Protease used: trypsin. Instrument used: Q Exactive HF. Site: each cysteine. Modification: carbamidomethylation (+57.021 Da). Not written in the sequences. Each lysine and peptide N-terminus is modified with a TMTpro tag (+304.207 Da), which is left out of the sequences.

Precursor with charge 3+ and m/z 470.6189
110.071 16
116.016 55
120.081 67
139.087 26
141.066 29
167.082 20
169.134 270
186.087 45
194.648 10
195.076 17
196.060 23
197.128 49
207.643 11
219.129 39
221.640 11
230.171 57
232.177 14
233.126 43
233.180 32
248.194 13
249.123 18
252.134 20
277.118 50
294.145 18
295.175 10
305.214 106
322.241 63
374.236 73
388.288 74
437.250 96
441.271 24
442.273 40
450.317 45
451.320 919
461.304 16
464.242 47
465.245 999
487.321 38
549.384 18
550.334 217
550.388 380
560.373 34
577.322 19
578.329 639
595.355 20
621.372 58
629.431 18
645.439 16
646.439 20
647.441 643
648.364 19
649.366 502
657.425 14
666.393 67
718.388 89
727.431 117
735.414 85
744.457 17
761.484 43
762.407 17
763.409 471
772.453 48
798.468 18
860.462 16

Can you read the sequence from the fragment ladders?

The precursor at m/z 470.6189, charge 3+, has a neutral mass of 1408.835 Da.

y series | from C-terminus | start H2O + H+ (19.018):
y1 451.320: +432.302 = K(+304.21)
y2 550.388: +99.068 = V
y3 647.441: +97.053 = P
y4 761.484: +114.043 = N
MH+ - last y ion: 648.36 = a stretch that the mass alone does not identify

From the N-terminus, the b series, with one proton (1.007) as its origin:
b1 465.245: +464.238 = C(+57.02) with the terminal +304.21
b2 578.329: +113.084 = L/I
b3 649.366: +71.037 = A
b4 763.409: +114.043 = N
b5 860.462: +97.053 = P
The last b ion falls 531.37 short of MH+ minus water, which corresponds to perhaps K(+304.21) + V (order unknown)

Result: CIANPVK, 1408.836 Da (calculated). The steps do not tell L from I, so the letters chosen there are not shown by the ladders.

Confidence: 99%
Fragment ions: int(PV-CO) (169.134), int(AN) (186.087), int(PV) (197.128), cleaved tag (305.214), a1+ (437.250), y1+ (451.320), b1+ (465.245), a2+ (550.334), y2+ (550.388), b2+ (578.329), a3+ (621.372), y3-H2O+ (629.431), y3+ (647.441), b3+ (649.366), a4+ (735.414), y4-NH3+ (744.457), y4+ (761.484), b4+ (763.409), b5+ (860.462)